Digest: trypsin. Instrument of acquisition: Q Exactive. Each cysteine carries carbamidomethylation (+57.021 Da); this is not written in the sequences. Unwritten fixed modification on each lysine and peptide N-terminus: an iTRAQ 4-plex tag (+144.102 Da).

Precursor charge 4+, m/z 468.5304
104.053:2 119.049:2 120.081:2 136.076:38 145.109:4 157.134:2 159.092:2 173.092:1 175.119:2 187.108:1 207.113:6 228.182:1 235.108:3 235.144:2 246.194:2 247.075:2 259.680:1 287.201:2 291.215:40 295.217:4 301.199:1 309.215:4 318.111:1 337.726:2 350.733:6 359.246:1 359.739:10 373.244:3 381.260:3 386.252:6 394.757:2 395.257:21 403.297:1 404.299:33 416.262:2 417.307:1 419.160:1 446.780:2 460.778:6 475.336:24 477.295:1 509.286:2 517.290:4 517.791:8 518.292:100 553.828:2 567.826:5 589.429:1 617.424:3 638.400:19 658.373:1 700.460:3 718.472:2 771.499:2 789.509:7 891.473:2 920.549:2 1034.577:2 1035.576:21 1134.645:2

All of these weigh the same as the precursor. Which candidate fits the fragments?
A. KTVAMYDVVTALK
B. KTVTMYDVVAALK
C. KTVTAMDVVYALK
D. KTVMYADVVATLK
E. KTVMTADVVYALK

KTVTAMDVVYALK, choice C. How many b and y ions does each candidate match? 7 for A, 9 for B, 18 for C, 6 for D and 14 for E.

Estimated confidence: 0.99
Fragment annotation:
- 518.292: b7^2+
- 291.215: y1
- 136.076: immonium Y
- 404.299: y2
- 475.336: y3
- 1035.576: b7
- 395.257: b5^2+
- 638.400: y4
- 359.739: b4^2+
- 789.509: b5
- 350.733: b4-H2O^2+
- 207.113: int(YA-CO)
- 386.252: b5-H2O^2+
- 460.778: b6^2+
- 567.826: b8^2+
- 309.215: b3^2+
- 145.109: intact tag
- 700.460: b4-H2O
- 235.108: int(YA)
- 617.424: b3
- 771.499: b5-H2O
- 1134.645: b8
- 718.472: b4
- 104.053: immonium M
- 920.549: b6
- 247.075: int(MD)
- 509.286: b7-H2O^2+
- 417.307: b1
- 419.160: int(TAMD)
- 589.429: a3
- 318.111: int(AMD)
- 259.680: b2^2+
- 173.092: int(TA)